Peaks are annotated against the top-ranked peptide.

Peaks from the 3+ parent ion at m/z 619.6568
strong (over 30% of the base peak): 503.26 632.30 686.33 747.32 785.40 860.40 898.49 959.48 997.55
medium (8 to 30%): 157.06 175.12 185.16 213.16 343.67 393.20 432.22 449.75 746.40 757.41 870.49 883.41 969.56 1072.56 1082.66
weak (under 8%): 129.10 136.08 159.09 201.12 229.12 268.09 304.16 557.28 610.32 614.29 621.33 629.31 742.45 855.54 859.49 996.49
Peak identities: y1+ +R 175.12, y2+ +E 304.16, y3+ +Q 432.22, y4+ +A 503.26, y5+ +E 632.30, y6+ +D 747.32, y7+ +L 860.40, y8+ +V 959.48, y9+ +L 1072.56, b6+ 629.31, b7+ +G 686.33, b7++ 343.67, b8+ +V 785.40, b8++ 393.20, b9+ +L 898.49, b9++ 449.75, b10+ +V 997.55, y5-H2O+ 614.29, a8+ 757.41, a9+ 870.49, a10+ 969.56, int. VL-CO 185.16, int. LD-CO 201.12, int. VL 213.16, int. LD 229.12, immonium W 159.09
Candidate peptides:
1. RGTGAWGVLVLDEAQER [0.99]
Mods: none
Mass error: -3.0 ppm
Intensity explained: 87%
Backbone bonds with an ion: 11 of 16
Source protein: ATP-dependent RNA helicase homolog DQX1 (DQX1, Q8TE96)
Position in protein: 159-175
Organism: Homo sapiens
Order not fixed by the main ion series: R1-W6

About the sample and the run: The sample derives from Homo sapiens. Method used for fragmentation: HCD.